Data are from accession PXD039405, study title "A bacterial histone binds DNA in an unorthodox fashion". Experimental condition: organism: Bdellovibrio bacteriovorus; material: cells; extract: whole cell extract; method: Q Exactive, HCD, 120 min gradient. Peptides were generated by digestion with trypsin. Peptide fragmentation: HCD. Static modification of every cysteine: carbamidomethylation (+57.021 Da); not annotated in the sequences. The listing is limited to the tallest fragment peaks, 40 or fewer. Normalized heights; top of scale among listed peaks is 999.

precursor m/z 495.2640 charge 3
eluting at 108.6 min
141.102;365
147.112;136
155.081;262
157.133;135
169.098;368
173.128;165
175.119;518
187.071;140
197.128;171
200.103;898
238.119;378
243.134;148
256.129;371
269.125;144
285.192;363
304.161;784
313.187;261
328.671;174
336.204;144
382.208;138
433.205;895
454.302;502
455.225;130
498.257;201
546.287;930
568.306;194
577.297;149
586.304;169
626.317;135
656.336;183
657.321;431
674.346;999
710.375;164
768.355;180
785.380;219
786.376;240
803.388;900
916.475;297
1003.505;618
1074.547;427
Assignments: y_1 +R (175.119) | y_2 +E (304.161) | y_3 +E (433.205) | y_4 +L (546.287) | y_5 +Q (674.346) | y_6 +E (803.388) | y_7 +L (916.475) | y_8 +S (1003.505) | y_9 +A (1074.547) | y_10 2+ +P (586.304) | b_3 +AGA (200.103) | b_4 +L (313.187) | b_7 +PAS (568.306) | y_5-H2O (656.336) | y_5-NH3 (657.321) | y_5-H2O 2+ (328.671) | y_6-H2O (785.380) | y_10-H2O 2+ (577.297) | a_4 (285.192) | internal PA-CO (141.102) | internal PA (169.098) | internal PAS-H2O (238.119) | internal LE (243.134) | internal PAS (256.129) | internal PASLE (498.257) | internal PASLEQ (626.317)
Best match: AGALPASLEQLEER
Confidence: confident, 99%
Mods: none
Elemental formula: C63H106N18O23
Error: +1.6 ppm
Bond coverage: 11 of 13
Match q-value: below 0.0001
From protein: Protein translocase subunit SecD (secD, A0A150WDA3)
Position in protein: 376-389
Protein's organism: Bdellovibrio bacteriovorus
Order not shown by the fragments: A1-A3